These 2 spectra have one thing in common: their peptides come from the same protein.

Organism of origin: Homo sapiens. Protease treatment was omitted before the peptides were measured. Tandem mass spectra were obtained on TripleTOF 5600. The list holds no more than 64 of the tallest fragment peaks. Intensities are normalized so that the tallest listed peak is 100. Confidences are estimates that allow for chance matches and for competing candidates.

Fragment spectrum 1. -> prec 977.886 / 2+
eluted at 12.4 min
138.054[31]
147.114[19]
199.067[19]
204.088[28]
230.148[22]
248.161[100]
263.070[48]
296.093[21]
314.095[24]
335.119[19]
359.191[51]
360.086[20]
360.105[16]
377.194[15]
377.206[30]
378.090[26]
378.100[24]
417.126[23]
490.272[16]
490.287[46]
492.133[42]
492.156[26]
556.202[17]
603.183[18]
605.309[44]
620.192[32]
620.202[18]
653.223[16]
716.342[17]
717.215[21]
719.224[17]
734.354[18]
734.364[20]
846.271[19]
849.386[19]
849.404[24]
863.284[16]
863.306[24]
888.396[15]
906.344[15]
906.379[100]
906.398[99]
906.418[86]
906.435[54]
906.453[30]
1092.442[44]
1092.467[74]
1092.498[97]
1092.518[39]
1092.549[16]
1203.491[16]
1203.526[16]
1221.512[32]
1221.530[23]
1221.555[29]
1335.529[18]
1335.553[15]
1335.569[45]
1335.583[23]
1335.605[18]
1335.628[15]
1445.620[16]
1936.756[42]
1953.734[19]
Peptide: M[+15.9949]DDNQNEWGDEDLETK
Confidence: high
Marked peaks:
138.054[31] "unknown"
147.114[19] "y1"
199.067[19] "unknown"
204.088[28] "unknown"
230.148[22] "y2-H2O"
248.161[100] "y2"
263.070[48] "b2"
296.093[21] "unknown"
314.095[24] "unknown"
335.119[19] "unknown"
359.191[51] "y3-H2O"
360.086[20] "b3-H2O"
360.105[16] "int. DED"
377.194[15] "unknown"
377.206[30] "y3"
378.090[26] "unknown"
378.100[24] "b3"
417.126[23] "int. GDED"
490.272[16] "unknown"
490.287[46] "y4"
492.133[42] "b4"
492.156[26] "unknown"
556.202[17] "b5-CH4SO"
603.183[18] "b5-NH3"
605.309[44] "y5"
620.192[32] "unknown"
620.202[18] "b5"
653.223[16] "unknown"
716.342[17] "y6-H2O"
717.215[21] "b6-NH3"
719.224[17] "unknown"
734.354[18] "y6"
734.364[20] "unknown"
846.271[19] "b7-NH3"
849.386[19] "y7"
849.404[24] "unknown"
863.284[16] "b7"
863.306[24] "unknown"
888.396[15] "y8-H2O"
906.344[15] "unknown"
906.379[100] "unknown"
906.398[99] "y8"
906.418[86] "unknown"
906.435[54] "unknown"
906.453[30] "unknown"
1092.442[44] "unknown"
1092.467[74] "unknown"
1092.498[97] "y9"
1092.518[39] "unknown"
1092.549[16] "unknown"
1203.491[16] "unknown"
1203.526[16] "y10-H2O"
1221.512[32] "unknown"
1221.530[23] "y10"
1221.555[29] "unknown"
1335.529[18] "unknown"
1335.553[15] "unknown"
1335.569[45] "y11"
1335.583[23] "unknown"
1335.605[18] "unknown"
1335.628[15] "unknown"
1445.620[16] "y12-H2O"
1936.756[42] "unknown"
1953.734[19] "unknown"

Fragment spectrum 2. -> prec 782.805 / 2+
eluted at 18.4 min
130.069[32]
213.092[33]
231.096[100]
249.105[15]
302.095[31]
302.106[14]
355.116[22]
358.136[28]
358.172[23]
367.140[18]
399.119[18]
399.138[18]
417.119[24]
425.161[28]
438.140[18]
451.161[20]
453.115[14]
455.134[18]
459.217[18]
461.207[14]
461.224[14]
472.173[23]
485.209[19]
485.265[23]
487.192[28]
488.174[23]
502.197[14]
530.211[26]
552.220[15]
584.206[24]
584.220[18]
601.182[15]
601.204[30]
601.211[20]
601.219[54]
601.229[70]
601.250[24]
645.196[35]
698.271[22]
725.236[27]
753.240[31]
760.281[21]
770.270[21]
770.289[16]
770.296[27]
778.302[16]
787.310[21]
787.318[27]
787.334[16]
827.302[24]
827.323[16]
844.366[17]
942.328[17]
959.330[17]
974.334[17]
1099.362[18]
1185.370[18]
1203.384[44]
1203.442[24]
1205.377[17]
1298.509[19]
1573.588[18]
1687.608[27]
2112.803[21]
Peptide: DNQNEWGDEDLET
Confidence: high
Marked peaks:
130.069[32] "unknown"
213.092[33] "unknown"
231.096[100] "y2-H2O"
249.105[15] "y2"
302.095[31] "int. GDE"
302.106[14] "unknown"
355.116[22] "unknown"
358.136[28] "b3"
358.172[23] "unknown"
367.140[18] "unknown"
399.119[18] "unknown"
399.138[18] "unknown"
417.119[24] "int. GDED"
425.161[28] "unknown"
438.140[18] "unknown"
451.161[20] "unknown"
453.115[14] "unknown"
455.134[18] "unknown"
459.217[18] "y4-H2O"
461.207[14] "unknown"
461.224[14] "unknown"
472.173[23] "b4"
485.209[19] "unknown"
485.265[23] "unknown"
487.192[28] "int. NEWG"
488.174[23] "int. EWGD"
502.197[14] "unknown"
530.211[26] "unknown"
552.220[15] "unknown"
584.206[24] "b5-NH3"
584.220[18] "unknown"
601.182[15] "unknown"
601.204[30] "unknown"
601.211[20] "unknown"
601.219[54] "b5"
601.229[70] "unknown"
601.250[24] "unknown"
645.196[35] "unknown"
698.271[22] "unknown"
725.236[27] "unknown"
753.240[31] "unknown"
760.281[21] "y7-H2O"
770.270[21] "b6-NH3"
770.289[16] "unknown"
770.296[27] "unknown"
778.302[16] "y7"
787.310[21] "b6"
787.318[27] "unknown"
787.334[16] "unknown"
827.302[24] "b7-NH3"
827.323[16] "unknown"
844.366[17] "unknown"
942.328[17] "b8-NH3"
959.330[17] "b8"
974.334[17] "unknown"
1099.362[18] "unknown"
1185.370[18] "unknown"
1203.384[44] "unknown"
1203.442[24] "b10"
1205.377[17] "unknown"
1298.509[19] "b11-H2O"
1573.588[18] "unknown"
1687.608[27] "unknown"
2112.803[21] "unknown"

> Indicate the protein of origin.
Neurogenic locus notch homolog protein 1 (NOTCH1, P46531).